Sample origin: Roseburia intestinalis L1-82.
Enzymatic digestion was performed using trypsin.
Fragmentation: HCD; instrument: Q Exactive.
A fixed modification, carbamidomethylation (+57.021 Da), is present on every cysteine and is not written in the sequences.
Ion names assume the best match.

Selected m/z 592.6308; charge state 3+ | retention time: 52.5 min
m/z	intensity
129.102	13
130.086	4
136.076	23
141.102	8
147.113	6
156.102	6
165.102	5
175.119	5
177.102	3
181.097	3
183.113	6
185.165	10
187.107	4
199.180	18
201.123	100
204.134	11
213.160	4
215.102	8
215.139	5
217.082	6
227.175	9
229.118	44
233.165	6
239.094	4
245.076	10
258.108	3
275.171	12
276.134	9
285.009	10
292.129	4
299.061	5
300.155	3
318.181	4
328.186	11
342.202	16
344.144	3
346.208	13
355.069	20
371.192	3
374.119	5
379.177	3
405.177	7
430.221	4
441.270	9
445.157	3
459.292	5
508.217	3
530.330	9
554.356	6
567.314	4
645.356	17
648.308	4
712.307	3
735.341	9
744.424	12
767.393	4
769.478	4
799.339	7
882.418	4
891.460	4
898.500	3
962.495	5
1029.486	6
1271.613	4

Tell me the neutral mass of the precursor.
Applying (m/z − 1.00728) × 3 yields 1774.871 Da.

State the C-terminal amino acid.
K (lysine).

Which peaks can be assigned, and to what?
- 147.113: y_1
- 204.134: y_2
- 275.171: y_3
- 346.208: y_4
- 459.292: y_5
- 530.330: y_6
- 645.356: y_7
- 744.424: y_8
- 891.460: y_9
- 962.495: y_10
- 229.118: b_2
- 342.202: b_3
- 441.270: b_4
- 129.102: y_1-18
- 130.086: y_1-17
- 187.107: y_2-17
- 898.500: y_10-64
- 1271.613: y_13-64
- 201.123: a_2
- 185.165: LV-28 internal
- 199.180: LL-28 internal
- 213.160: LV internal
- 215.102: VD internal
- 217.082: DE-28 internal
- 227.175: LL internal
- 245.076: DE internal
- 300.155: DAL internal
- 328.186: LVD internal
- 344.144: VDE internal
- 371.192: DALA internal
- 374.119: DEE internal
- 445.157: DEEA internal

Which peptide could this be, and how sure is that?
DLLVDEEAM[+15.9949]VDALAAGK
Match confidence: 99%

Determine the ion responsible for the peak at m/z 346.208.
Identity of m/z 346.208: y_4 - the last 4 residues (AAGK), charge 1+.

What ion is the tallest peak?
Ion: a_2. m/z: 201.123. Corresponds to the first 2 residues (DL), charge 1+, minus CO.

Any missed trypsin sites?
No.

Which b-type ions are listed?
b2, b3 and b4.